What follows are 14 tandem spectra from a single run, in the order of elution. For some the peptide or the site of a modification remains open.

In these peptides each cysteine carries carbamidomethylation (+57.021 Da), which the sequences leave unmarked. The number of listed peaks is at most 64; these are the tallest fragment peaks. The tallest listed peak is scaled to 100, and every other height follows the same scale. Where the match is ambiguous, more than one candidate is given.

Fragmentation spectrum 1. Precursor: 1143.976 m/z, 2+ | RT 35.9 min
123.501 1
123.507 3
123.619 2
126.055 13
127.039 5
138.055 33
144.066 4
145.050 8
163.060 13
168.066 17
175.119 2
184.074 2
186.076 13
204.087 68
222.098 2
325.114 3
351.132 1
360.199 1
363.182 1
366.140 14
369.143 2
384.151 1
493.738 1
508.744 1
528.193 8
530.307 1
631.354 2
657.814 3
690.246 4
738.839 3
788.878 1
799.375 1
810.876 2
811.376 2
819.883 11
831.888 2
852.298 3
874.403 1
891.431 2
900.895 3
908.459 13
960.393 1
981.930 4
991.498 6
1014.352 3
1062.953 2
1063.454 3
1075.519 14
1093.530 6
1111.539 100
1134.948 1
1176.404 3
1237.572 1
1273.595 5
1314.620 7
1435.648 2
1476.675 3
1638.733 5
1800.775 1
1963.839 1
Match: N(HexNAc2Hex6)YTGIQGR (90%)
Modified residues: an N-glycan of composition HexNAc2Hex6 on N1; Monoisotopic mass: 2285.9269 Da; Protein match: Cubilin (A0A8R2R269); Neutral mass: 2285.937 Da
Labelled peaks:
138.055  oxonium HexNAc fragment
144.066  oxonium HexNAc fragment
168.066  oxonium HexNAc-2H2O
175.119  y1
186.076  oxonium HexNAc-H2O
204.087  oxonium HexNAc
360.199  y3
366.140  oxonium HexHexNAc
528.193  oxonium Hex2HexNAc
530.307  y5
631.354  y6
657.814  Y2^2+
738.839  Y3^2+
900.895  Y5^2+
908.459  Y0
1111.539  Y1
1314.620  Y2
1476.675  Y3
1638.733  Y4
1800.775  Y5

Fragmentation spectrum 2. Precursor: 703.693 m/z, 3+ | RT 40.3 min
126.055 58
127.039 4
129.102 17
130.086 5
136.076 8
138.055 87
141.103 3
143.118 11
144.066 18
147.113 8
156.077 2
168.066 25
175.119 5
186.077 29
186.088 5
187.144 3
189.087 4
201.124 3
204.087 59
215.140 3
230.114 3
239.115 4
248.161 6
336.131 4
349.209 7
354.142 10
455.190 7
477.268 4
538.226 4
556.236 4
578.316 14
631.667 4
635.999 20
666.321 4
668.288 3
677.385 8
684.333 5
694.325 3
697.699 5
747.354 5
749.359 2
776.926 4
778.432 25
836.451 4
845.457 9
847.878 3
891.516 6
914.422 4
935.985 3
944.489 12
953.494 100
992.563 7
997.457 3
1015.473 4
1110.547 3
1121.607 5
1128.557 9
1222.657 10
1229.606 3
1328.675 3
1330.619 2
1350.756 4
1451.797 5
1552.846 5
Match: SEHTTKTETITVTQTTK, carrying O-linked sugar of composition HexNAc1 (+203.079 Da) at an undetermined site (90%)
Neutral mass: 2108.057 Da
Labelled peaks:
129.102  y1-H2O
130.086  y1-NH3
138.055  oxonium HexNAc fragment
144.066  oxonium HexNAc fragment
147.113  y1
168.066  oxonium HexNAc-2H2O
186.077  oxonium HexNAc-H2O
187.144  int(TI-CO)
189.087  a2
201.124  int(TV)
204.087  oxonium HexNAc
215.140  int(TI)
230.114  int(TQ)
239.115  int(HT)
248.161  y2
336.131  b3-H2O
349.209  y3
354.142  b3
455.190  b4
477.268  y4
538.226  b5-H2O
556.236  b5
578.316  y5
635.999  Y0^3+
666.321  b6-H2O
677.385  y6
684.333  b6
776.926  y14^2+
778.432  y7
836.451  y15-H2O^2+
845.457  y15^2+
891.516  y8
914.422  b8
953.494  Y0^2+
992.563  y9
997.457  b9-H2O
1015.473  b9
1110.547  b10-H2O
1121.607  y10
1128.557  b10
1222.657  y11
1229.606  b11
1328.675  b12
1350.756  y12
1451.797  y13
1552.846  y14

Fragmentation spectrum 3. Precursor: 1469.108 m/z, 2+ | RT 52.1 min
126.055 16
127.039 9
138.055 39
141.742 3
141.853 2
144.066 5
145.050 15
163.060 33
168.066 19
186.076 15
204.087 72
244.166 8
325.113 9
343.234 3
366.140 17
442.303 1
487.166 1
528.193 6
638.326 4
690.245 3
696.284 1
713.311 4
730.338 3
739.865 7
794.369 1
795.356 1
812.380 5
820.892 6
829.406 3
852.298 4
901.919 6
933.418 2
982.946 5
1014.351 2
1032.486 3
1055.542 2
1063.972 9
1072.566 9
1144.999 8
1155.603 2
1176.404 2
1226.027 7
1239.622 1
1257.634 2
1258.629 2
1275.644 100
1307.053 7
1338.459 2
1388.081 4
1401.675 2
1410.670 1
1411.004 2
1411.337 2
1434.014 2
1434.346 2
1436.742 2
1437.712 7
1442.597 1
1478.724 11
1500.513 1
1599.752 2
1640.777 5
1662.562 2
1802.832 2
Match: NDN(HexNAc2Hex9)SSLVVPK (90%)
Modified residues: an N-glycan of composition HexNAc2Hex9 on N3; Monoisotopic mass: 2936.1902 Da; Protein match: CD109 antigen (A0A8R2M5Y3); Neutral mass: 2936.201 Da
Labelled peaks:
138.055  oxonium HexNAc fragment
144.066  oxonium HexNAc fragment
168.066  oxonium HexNAc-2H2O
186.076  oxonium HexNAc-H2O
204.087  oxonium HexNAc
244.166  y2
343.234  y3
366.140  oxonium HexHexNAc
442.303  y4
528.193  oxonium Hex2HexNAc
638.326  Y1^2+
713.311  b7-NH3
730.338  b7
739.865  Y2^2+
812.380  b8-NH3
820.892  Y3^2+
829.406  b8
901.919  Y4^2+
982.946  Y5^2+
1072.566  Y0
1275.644  Y1
1478.724  Y2
1640.777  Y3
1802.832  Y4

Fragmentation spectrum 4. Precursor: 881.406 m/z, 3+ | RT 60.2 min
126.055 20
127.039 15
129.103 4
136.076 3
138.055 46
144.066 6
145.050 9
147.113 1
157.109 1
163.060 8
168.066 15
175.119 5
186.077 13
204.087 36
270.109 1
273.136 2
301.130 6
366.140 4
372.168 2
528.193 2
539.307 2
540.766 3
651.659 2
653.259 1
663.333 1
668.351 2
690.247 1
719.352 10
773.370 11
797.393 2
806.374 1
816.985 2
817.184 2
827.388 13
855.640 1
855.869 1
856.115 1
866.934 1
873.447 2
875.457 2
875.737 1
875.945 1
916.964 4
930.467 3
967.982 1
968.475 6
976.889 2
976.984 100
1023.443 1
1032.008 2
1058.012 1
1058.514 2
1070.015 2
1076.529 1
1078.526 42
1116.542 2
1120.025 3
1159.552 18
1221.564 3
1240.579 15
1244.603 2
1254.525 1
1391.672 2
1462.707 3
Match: RN(HexNAc2Hex3)ITGQPWEEHQVR (90%)
Modified residues: an N-glycan of composition HexNAc2Hex3 on N2; Monoisotopic mass: 2641.1879 Da; Neutral mass: 2641.196 Da
Labelled peaks:
138.055  oxonium HexNAc fragment
144.066  oxonium HexNAc fragment
157.109  y1-H2O
168.066  oxonium HexNAc-2H2O
175.119  y1
186.077  oxonium HexNAc-H2O
204.087  oxonium HexNAc
366.140  oxonium HexHexNAc
528.193  oxonium Hex2HexNAc
539.307  y4
540.766  y8^2+
651.659  Y1^3+
668.351  y5
719.352  Y2^3+
773.370  Y3^3+
797.393  y6
827.388  Y4^3+
976.984  Y1^2+
1078.526  Y2^2+
1159.552  Y3^2+
1240.579  Y4^2+
1462.707  y12-NH3

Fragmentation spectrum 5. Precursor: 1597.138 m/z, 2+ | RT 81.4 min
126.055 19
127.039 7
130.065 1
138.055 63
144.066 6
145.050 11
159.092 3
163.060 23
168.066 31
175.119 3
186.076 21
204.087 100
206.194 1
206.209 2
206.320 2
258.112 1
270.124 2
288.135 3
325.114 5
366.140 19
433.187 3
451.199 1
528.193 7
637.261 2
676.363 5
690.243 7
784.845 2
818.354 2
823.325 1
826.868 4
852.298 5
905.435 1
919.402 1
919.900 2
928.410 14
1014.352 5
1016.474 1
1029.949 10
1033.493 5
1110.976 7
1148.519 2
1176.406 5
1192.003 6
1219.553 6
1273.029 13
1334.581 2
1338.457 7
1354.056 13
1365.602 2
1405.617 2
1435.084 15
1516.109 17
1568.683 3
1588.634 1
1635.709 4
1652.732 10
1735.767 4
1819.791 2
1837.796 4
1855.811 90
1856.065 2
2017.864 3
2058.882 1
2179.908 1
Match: WTYADADQNDALN(HexNAc2Hex7)R (90%)
Modified residues: an N-glycan of composition HexNAc2Hex7 on N13; Monoisotopic mass: 3192.2512 Da; Neutral mass: 3192.261 Da
Labelled peaks:
138.055  oxonium HexNAc fragment
144.066  oxonium HexNAc fragment
159.092  W immonium
168.066  oxonium HexNAc-2H2O
175.119  y1
186.076  oxonium HexNAc-H2O
204.087  oxonium HexNAc
270.124  b2-H2O
288.135  b2
366.140  oxonium HexHexNAc
433.187  b3-H2O
451.199  b3
528.193  oxonium Hex2HexNAc
637.261  b5
823.325  b7
826.868  Y0^2+
928.410  y8-NH3
1016.474  y9
1029.949  Y2^2+
1110.976  Y3^2+
1192.003  Y4^2+
1273.029  Y5^2+
1365.602  y12
1652.732  Y0
1855.811  Y1
2058.882  Y2

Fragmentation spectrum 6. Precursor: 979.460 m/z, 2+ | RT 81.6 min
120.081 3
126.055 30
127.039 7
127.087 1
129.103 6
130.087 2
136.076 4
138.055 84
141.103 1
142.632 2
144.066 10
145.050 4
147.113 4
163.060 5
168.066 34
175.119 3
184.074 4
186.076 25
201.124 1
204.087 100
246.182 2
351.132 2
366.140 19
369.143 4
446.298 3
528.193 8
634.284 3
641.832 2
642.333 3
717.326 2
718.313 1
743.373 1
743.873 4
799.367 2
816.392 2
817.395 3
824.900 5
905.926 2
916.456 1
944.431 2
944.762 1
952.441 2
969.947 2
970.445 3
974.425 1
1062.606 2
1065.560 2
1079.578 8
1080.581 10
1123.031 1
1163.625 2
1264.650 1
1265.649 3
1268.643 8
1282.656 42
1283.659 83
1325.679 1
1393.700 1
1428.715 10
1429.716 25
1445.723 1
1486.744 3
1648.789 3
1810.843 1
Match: DAFSN(HexNAc2Hex2Fuc1)VTVVK via the M+2 peak (90%)
Modified residues: an N-glycan of composition HexNAc2Hex2Fuc1 on N5; Monoisotopic mass: 1954.8882 Da; Protein match: Sulfatase N-terminal domain-containing protein (101745680, A0A8R2HS52); Neutral mass: 1956.905 Da (M+2 peak)
Labelled peaks:
120.081  F immonium
129.103  y1-H2O
130.087  y1-NH3
138.055  oxonium HexNAc fragment
144.066  oxonium HexNAc fragment
147.113  y1
168.066  oxonium HexNAc-2H2O
186.076  oxonium HexNAc-H2O
201.124  int(VT)
204.087  oxonium HexNAc
246.182  y2
366.140  oxonium HexHexNAc
446.298  y4
528.193  oxonium Hex2HexNAc
634.284  b6
641.832  Y1^2+
642.333  Y1^2+ isotope
717.326  b7-H2O
718.313  b7-NH3
743.373  Y2^2+
743.873  Y2^2+ isotope
816.392  b8-H2O
817.395  b8-H2O isotope
916.456  b9-NH3
1079.578  Y0
1080.581  Y0 isotope
1282.656  Y1
1283.659  Y1 isotope
1428.715  Y1+Fuc
1429.716  Y1+Fuc isotope

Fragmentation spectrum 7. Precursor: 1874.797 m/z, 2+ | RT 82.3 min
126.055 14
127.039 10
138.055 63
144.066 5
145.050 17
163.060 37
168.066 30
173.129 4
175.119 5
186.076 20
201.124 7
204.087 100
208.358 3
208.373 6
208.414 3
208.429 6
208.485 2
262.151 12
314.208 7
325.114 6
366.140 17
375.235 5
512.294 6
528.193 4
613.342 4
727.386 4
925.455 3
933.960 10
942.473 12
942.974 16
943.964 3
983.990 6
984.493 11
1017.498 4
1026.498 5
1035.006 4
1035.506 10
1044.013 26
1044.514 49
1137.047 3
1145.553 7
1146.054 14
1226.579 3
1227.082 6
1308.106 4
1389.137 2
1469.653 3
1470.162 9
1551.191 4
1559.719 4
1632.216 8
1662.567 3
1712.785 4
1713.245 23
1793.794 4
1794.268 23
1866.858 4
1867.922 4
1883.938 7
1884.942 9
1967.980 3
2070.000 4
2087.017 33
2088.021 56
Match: TVIVDNNTWNNTHISR plus an N-glycan of composition HexNAc2Hex9 (+1864.634 Da), site not determined (90%)
Neutral mass: 3747.579 Da
Labelled peaks:
138.055  oxonium HexNAc fragment
144.066  oxonium HexNAc fragment
168.066  oxonium HexNAc-2H2O
173.129  a2
175.119  y1
186.076  oxonium HexNAc-H2O
201.124  b2
204.087  oxonium HexNAc
262.151  y2
314.208  b3
366.140  oxonium HexHexNAc
375.235  y3
512.294  y4
528.193  oxonium Hex2HexNAc
613.342  y5
727.386  y6
942.473  Y0^2+
942.974  Y0^2+ isotope
1026.498  b9-NH3
1044.013  Y1^2+
1044.514  Y1^2+ isotope
1145.553  Y2^2+
1146.054  Y2^2+ isotope
1226.579  Y3^2+
1227.082  Y3^2+ isotope
1883.938  Y0
1884.942  Y0 isotope
2087.017  Y1
2088.021  Y1 isotope

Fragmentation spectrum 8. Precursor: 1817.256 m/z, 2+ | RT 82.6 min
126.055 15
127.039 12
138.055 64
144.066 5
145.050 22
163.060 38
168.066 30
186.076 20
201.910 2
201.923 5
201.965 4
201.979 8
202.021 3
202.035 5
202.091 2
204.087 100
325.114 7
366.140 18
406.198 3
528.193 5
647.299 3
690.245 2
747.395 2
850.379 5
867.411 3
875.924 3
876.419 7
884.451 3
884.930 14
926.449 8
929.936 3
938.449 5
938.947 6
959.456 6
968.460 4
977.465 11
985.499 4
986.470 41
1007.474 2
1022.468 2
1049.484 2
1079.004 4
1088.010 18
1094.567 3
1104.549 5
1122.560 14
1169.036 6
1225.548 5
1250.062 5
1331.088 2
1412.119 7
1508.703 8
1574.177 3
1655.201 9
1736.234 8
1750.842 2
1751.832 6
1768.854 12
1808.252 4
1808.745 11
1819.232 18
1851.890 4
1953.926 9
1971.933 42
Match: EIYLLDHTHPSSDN(HexNAc2Hex9)K (90%)
Modified residues: an N-glycan of composition HexNAc2Hex9 on N14; Monoisotopic mass: 3632.4769 Da; Protein match: UDP-glucose:glycoprotein glucosyltransferase (A0A8R2R505); Neutral mass: 3632.497 Da
Labelled peaks:
138.055  oxonium HexNAc fragment
144.066  oxonium HexNAc fragment
168.066  oxonium HexNAc-2H2O
186.076  oxonium HexNAc-H2O
204.087  oxonium HexNAc
366.140  oxonium HexHexNAc
406.198  b3
528.193  oxonium Hex2HexNAc
647.299  y6
747.395  b6
884.451  b7
884.930  Y0^2+
985.499  b8
986.470  Y1^2+
1022.468  y9
1088.010  Y2^2+
1094.567  a9
1104.549  b9-H2O
1122.560  b9
1169.036  Y3^2+
1250.062  Y4^2+
1331.088  Y5^2+
1508.703  b13
1768.854  Y0
1971.933  Y1

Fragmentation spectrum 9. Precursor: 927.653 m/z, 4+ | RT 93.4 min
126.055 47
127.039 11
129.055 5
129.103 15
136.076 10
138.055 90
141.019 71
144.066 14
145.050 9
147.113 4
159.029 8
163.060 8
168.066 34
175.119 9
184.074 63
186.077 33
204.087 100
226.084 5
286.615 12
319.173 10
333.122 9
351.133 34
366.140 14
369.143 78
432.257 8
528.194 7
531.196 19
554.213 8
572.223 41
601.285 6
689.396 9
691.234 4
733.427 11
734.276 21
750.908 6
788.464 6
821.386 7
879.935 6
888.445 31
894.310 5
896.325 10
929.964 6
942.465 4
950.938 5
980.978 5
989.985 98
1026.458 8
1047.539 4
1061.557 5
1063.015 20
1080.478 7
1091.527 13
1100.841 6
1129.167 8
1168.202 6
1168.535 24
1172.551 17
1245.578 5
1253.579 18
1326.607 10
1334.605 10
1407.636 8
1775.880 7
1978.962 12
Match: KDELDN(HexNAc4Hex6Fuc1)GTDVSAVLGSR via the M+1 peak (90%)
Modified residues: an N-glycan of composition HexNAc4Hex6Fuc1 on N6; Monoisotopic mass: 3705.5621 Da; Neutral mass: 3706.583 Da (M+1 peak)
Labelled peaks:
138.055  oxonium HexNAc fragment
144.066  oxonium HexNAc fragment
168.066  oxonium HexNAc-2H2O
175.119  y1
186.077  oxonium HexNAc-H2O
204.087  oxonium HexNAc
319.173  y3
366.140  oxonium HexHexNAc
432.257  y4
528.194  oxonium Hex2HexNAc
601.285  b5
689.396  y7
788.464  y8
888.445  Y0^2+
989.985  Y1^2+
1061.557  y11
1063.015  Y1+Fuc^2+
1091.527  Y2^2+
1172.551  Y3^2+
1253.579  Y4^2+
1334.605  Y5^2+
1775.880  Y0
1978.962  Y1

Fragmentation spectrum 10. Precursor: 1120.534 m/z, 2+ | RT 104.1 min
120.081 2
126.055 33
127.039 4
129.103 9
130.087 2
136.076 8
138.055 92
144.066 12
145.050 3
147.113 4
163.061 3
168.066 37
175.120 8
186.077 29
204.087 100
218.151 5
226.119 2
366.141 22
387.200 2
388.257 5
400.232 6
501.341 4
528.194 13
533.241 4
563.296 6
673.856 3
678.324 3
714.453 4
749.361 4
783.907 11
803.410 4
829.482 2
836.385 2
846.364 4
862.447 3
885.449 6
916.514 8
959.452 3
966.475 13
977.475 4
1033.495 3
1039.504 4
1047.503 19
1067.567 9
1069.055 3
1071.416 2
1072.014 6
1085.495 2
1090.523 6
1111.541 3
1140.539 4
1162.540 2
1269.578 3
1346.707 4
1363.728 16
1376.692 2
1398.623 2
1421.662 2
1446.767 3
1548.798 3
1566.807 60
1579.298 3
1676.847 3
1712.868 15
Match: YGNLSDNVIGIAK with an N-glycan of about 876 Da, composition not settled (90%)
Neutral mass: 2239.053 Da
Labelled peaks:
129.103  y1-H2O
130.087  y1-NH3
136.076  Y immonium
138.055  oxonium HexNAc fragment
144.066  oxonium HexNAc fragment
147.113  y1
168.066  oxonium HexNAc-2H2O
186.077  oxonium HexNAc-H2O
204.087  oxonium HexNAc
218.151  y2
366.141  oxonium HexHexNAc
388.257  y4
501.341  y5
528.194  oxonium Hex2HexNAc
714.453  y7
783.907  Y1^2+
829.482  y8
846.364  b8-NH3
885.449  Y2^2+
916.514  y9
959.452  b9-NH3
966.475  Y3^2+
1033.495  b10
1047.503  Y4^2+
1363.728  Y0
1566.807  Y1
1712.868  Y1+Fuc

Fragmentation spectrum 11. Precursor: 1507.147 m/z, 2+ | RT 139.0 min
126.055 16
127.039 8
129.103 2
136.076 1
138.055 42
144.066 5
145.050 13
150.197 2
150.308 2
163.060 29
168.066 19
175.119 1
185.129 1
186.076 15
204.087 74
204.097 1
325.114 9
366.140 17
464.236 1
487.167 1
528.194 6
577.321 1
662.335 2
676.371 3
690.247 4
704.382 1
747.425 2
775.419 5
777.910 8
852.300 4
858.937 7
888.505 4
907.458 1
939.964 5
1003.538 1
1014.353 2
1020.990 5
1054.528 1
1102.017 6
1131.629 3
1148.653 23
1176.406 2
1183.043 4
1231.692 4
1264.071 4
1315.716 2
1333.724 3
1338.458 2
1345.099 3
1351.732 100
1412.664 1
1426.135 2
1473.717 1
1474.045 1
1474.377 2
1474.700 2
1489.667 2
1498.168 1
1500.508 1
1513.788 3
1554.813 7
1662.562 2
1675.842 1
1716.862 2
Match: IALFCGLIN(HexNAc2Hex9)K (90%)
Modified residues: an N-glycan of composition HexNAc2Hex9 on N9; Monoisotopic mass: 3012.2765 Da; Protein match: Cubilin (A0A8R2R269); Neutral mass: 3012.279 Da
Labelled peaks:
129.103  y1-H2O
138.055  oxonium HexNAc fragment
144.066  oxonium HexNAc fragment
168.066  oxonium HexNAc-2H2O
185.129  b2
186.076  oxonium HexNAc-H2O
204.087  oxonium HexNAc
366.140  oxonium HexHexNAc
528.194  oxonium Hex2HexNAc
662.335  b6
676.371  Y1^2+
704.382  y6
747.425  a7
775.419  b7
777.910  Y2^2+
858.937  Y3^2+
888.505  b8
939.964  Y4^2+
1020.990  Y5^2+
1148.653  Y0
1351.732  Y1
1554.813  Y2
1716.862  Y3

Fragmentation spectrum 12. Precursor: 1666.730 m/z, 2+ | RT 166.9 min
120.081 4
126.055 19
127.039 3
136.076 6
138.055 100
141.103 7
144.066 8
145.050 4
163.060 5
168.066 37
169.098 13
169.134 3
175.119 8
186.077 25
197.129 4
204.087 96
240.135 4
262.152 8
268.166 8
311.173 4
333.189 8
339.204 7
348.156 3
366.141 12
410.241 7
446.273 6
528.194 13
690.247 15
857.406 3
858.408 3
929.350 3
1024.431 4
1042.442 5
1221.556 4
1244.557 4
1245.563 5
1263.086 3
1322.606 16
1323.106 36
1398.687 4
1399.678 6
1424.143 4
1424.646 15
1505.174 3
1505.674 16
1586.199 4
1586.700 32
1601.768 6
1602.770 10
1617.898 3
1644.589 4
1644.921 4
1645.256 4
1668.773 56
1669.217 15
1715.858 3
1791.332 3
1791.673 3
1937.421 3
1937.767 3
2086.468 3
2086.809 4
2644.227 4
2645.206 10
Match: unknown
Neutral mass: 3331.445 Da

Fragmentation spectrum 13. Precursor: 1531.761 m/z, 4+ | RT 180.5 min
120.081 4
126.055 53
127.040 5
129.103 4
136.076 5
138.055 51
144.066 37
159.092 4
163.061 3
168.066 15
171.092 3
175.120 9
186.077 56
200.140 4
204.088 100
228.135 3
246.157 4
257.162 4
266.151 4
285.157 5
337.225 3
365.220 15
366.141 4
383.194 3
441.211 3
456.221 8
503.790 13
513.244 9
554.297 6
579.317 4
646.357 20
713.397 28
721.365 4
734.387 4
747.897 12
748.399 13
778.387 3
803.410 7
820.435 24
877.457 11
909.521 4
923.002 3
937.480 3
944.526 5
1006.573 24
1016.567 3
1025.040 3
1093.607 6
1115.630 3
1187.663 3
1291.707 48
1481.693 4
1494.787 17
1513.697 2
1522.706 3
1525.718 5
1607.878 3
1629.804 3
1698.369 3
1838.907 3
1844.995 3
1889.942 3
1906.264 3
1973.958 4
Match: no reliable match
Neutral mass: 6123.015 Da

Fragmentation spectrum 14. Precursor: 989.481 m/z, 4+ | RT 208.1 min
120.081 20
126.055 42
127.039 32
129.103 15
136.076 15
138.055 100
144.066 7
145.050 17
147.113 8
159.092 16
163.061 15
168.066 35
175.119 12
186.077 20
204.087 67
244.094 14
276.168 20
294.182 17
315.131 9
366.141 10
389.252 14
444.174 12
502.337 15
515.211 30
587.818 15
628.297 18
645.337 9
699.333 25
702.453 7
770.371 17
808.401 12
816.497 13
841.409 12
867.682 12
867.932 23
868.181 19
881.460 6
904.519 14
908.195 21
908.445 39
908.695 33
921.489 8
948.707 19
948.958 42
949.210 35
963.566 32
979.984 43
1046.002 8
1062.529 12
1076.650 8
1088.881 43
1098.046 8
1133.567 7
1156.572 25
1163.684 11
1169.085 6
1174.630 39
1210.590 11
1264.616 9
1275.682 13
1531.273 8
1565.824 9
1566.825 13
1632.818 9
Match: KNQTEIFYHFMSFLTPGVIYHVDFK, glycosylated (about 892 Da of glycan, composition uncertain), taking the precursor as the M+1 isotope peak (90%)
Neutral mass: 3953.895 Da
Labelled peaks:
120.081  F immonium
129.103  y1-H2O
136.076  Y immonium
138.055  oxonium HexNAc fragment
144.066  oxonium HexNAc fragment
147.113  y1
168.066  oxonium HexNAc-2H2O
186.077  oxonium HexNAc-H2O
204.087  oxonium HexNAc
294.182  y2
366.141  oxonium HexHexNAc
587.818  y10^2+
645.337  y5
808.401  y6
867.682  Y2^4+
867.932  Y2^4+ isotope
868.181  Y2^4+ 2nd isotope
908.195  Y3^4+
908.445  Y3^4+ isotope
908.695  Y3^4+ 2nd isotope
921.489  y7
948.707  Y4^4+
948.958  Y4^4+ isotope
949.210  Y4^4+ 2nd isotope
1062.529  b18-NH3^2+
1088.881  Y1^3+
1156.572  Y2^3+
1174.630  y10
1210.590  Y3^3+
1264.616  Y4^3+
1275.682  y11
1531.273  Y0^2+
1632.818  Y1^2+

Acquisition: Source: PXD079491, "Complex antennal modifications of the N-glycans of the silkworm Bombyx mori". The specimen is from Bombyx mori. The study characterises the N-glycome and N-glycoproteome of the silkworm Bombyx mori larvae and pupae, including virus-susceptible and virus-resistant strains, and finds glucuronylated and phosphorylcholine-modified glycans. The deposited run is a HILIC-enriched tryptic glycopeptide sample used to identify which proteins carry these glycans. Silkworm proteins, HILIC-enriched and trypsin-digested in solution (or gel bands in-gel digested), run on an Ultimate 3000 nano-HPLC with PepMap precolumn and a Q Exactive HF by LC-MS/MS. Sample details: extract: HILIC glycopeptide enrichment, trypsin in-solution digest. Digest: trypsin. Measured on Q Exactive HF (HCD).